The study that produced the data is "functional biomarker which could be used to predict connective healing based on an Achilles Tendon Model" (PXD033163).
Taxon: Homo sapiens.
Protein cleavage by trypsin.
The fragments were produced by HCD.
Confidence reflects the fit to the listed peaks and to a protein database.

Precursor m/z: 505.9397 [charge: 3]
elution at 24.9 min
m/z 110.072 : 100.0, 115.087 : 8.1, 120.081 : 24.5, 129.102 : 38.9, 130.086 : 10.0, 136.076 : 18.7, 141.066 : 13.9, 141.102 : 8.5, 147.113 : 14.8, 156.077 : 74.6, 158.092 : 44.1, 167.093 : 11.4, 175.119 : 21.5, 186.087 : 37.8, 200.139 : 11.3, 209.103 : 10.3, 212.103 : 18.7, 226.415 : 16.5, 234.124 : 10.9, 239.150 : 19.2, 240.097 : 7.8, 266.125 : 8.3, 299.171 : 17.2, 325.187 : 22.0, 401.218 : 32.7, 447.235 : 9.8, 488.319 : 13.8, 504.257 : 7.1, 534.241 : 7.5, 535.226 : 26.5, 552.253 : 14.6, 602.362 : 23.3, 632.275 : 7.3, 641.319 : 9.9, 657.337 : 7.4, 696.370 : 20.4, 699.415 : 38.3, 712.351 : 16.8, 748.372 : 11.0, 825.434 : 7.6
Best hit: QTH(cam)QPPAPNSLIR
Chance of being right: 0.45
Not ruled out: (cam)-QTHQPPAPNSLIR (0.35)
From protein: Complement C1q subcomponent subunit C (C1QC, P02747); Position in protein: 127-139; Species: Homo sapiens; Observed mass: 1514.797 Da
Ions assigned (top candidate): 175.119 -> y1; 488.319 -> y4; 602.362 -> y5; 699.415 -> y6; 552.253 -> b4; 158.092 -> y1-NH3; 212.103 -> b2-H2O; 534.241 -> b4-H2O; 535.226 -> b4-NH3; 632.275 -> b5-NH3; 110.072 -> imm. H